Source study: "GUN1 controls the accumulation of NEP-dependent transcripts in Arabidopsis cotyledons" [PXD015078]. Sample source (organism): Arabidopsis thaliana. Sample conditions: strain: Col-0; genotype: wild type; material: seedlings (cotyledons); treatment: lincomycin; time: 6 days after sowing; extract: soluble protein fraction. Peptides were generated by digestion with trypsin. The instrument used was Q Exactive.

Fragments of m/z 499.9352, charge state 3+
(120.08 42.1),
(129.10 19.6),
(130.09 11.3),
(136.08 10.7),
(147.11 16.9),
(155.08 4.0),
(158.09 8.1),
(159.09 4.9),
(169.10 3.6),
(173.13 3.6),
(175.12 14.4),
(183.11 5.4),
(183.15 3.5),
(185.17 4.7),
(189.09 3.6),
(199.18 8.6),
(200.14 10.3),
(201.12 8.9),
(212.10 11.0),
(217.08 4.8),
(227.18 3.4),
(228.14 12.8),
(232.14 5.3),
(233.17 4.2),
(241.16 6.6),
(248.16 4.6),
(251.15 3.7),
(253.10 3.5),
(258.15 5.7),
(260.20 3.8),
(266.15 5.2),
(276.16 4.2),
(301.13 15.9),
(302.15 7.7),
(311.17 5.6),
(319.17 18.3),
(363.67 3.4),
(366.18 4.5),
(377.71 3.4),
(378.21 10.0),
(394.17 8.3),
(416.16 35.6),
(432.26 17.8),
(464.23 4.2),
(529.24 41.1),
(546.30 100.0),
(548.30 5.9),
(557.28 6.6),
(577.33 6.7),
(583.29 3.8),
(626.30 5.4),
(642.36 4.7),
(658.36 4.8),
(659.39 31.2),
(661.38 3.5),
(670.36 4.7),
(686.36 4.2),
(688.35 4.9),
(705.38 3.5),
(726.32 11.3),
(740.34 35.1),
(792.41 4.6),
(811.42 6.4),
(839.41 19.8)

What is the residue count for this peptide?
Its length is 13 residues.

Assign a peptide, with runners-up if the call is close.
YHDIPNVINLSGR - very strong, 99%

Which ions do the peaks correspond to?
Imm-Y (136.08), y1-NH3 (158.09), internal LS-CO (173.13), y1 (175.12), internal LS-H2O (183.11), internal IN-CO (200.14), internal LS (201.12), internal PN (212.10), internal IN (228.14), y2 (232.14), internal HD (253.10), internal LSG (258.15), b2 (301.13), y3-NH3 (302.15), internal PNV (311.17), y3 (319.17), internal HDI (366.18), b3 (416.16), y4 (432.26), b4 (529.24), y5 (546.30), b5 (626.30), y6-NH3 (642.36), y6 (659.39), b6 (740.34), a7 (811.42), b7 (839.41)